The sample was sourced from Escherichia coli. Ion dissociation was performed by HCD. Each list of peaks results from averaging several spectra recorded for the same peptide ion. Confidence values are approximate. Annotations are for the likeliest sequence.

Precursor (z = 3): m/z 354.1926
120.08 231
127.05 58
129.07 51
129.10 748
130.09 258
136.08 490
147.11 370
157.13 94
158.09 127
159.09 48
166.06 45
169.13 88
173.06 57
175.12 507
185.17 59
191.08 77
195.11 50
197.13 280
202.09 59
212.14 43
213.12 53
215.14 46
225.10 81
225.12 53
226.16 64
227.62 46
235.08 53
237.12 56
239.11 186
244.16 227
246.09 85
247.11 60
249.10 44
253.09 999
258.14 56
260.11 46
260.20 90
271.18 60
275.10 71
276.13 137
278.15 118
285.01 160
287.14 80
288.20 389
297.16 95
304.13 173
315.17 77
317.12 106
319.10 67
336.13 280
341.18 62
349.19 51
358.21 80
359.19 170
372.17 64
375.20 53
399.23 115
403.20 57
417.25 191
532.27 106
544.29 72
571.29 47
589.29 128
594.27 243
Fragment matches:
  175.12 y1 +R
  288.20 y2 +L
  417.25 y3 +E
  532.27 y4 +D
  589.29 y5 +G
  359.19 b3 +KTE
  158.09 y1-17
  271.18 y2-17
  399.23 y3-18
  571.29 y5-18
  212.14 b2-18
  213.12 b2-17
  341.18 b3-18
Peptide call: KTELGDELR, probability 99%
Mods: none
Chemical formula: C44H77N13O17
Calculated monoisotopic mass: 1059.5560 Da
Explained intensity: 22%
Source protein: Tail-specific protease (prc, P23865)
Order not shown by the fragments: K1-E3